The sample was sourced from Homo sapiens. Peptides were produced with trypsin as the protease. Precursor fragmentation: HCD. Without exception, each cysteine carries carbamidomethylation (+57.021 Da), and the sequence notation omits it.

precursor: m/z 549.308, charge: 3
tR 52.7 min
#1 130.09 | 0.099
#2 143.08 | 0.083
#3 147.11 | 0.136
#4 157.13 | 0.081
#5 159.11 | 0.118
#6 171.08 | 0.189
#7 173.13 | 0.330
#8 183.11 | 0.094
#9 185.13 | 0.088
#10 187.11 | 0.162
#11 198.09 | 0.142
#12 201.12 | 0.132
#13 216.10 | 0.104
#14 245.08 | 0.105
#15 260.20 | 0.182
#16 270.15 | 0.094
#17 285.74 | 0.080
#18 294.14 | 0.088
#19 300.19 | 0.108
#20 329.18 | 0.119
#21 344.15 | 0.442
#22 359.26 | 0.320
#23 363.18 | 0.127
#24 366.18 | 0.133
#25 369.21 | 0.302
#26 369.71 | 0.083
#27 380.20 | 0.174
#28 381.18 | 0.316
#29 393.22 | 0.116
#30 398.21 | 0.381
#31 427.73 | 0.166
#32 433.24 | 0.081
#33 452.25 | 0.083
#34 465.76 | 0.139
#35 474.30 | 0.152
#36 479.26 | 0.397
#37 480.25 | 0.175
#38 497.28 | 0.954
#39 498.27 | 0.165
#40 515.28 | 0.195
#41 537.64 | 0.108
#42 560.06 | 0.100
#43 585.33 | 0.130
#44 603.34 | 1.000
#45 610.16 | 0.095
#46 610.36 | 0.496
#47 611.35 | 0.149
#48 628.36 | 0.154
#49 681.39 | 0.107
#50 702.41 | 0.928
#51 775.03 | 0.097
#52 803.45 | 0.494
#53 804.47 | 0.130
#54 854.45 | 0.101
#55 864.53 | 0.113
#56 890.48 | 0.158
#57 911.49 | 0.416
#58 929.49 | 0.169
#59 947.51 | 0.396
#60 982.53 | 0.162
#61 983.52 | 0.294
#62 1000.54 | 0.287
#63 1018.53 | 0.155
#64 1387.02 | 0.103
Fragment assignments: y1 +K at 147.11, y2 +L at 260.20, y3 +V at 359.26, y4 +D at 474.30, y5 +E at 603.34, y6 +V at 702.41, y7 +T at 803.45, y8 +S at 890.48, y9 +G at 947.51, y10 +A at 1018.53, b2 +QS at 216.10, b3 +I at 329.18, b5 +SV at 515.28, b6 +L at 628.36, y1-NH3 at 130.09, y5-H2O at 585.33, y7-H2O++ at 393.22, y9-H2O at 929.49, y10-H2O at 1000.54, b2-H2O at 198.09, b4-H2O at 398.21, b5-H2O at 497.28, b6-H2O at 610.36, b6-NH3 at 611.35, b7-H2O at 681.39, int LA-CO at 157.13, int SV-CO at 159.11, int SI-CO at 173.13, int SI-H2O at 183.11, int LA at 185.13, int SV at 187.11, int SI at 201.12, int ED at 245.08, int ISV at 300.19, int VED at 344.15
Assignment: QSISVLAGSTVEDVLK (high, 99%)
Calculated monoisotopic mass: 1644.8934 Da; Explained intensity: 67%; Cleavages seen: 13 of 15; Protein match: Transcobalamin-2 (TCN2, P20062); Location: 345-360; Species: Homo sapiens; Order not fixed by the main ion series: Q1-S2, S4-V5